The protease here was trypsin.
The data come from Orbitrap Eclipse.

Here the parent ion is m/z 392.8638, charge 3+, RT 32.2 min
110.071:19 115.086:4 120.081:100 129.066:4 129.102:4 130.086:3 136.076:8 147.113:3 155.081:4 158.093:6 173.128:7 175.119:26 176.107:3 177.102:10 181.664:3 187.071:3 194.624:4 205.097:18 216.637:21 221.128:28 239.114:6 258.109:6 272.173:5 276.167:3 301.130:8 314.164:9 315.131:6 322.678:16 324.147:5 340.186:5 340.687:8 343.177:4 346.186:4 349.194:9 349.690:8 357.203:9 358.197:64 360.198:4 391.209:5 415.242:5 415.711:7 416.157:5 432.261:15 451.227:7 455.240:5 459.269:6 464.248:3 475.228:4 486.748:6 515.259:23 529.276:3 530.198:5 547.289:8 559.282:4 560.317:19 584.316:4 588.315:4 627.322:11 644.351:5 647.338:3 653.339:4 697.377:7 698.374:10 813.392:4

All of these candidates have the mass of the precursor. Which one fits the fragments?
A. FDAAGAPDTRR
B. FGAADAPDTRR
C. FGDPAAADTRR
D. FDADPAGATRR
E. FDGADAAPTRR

B, sequence FGAADAPDTRR. Matched b and y ions stand at 8 for A, 12 for B, 7 for C, 5 for D and 4 for E.

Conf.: confident
Explained peaks: 120.081 = immonium F, 129.066 = int. GA, 158.093 = y1-NH3, 175.119 = y1, 177.102 = a2, 187.071 = int. AD, 205.097 = b2, 216.637 = y3^2, 258.109 = int. AAD, 314.164 = y5-NH3^2, 315.131 = int. GAAD, 322.678 = y5^2, 349.194 = y6-H2O^2, 358.197 = y6^2, 415.242 = y3-NH3, 415.711 = y7^2, 432.261 = y3, 451.227 = y8^2, 486.748 = y9^2, 515.259 = y10^2, 529.276 = y4-H2O, 547.289 = y4, 627.322 = y5-NH3, 644.351 = y5, 697.377 = y6-H2O, 813.392 = y7-NH3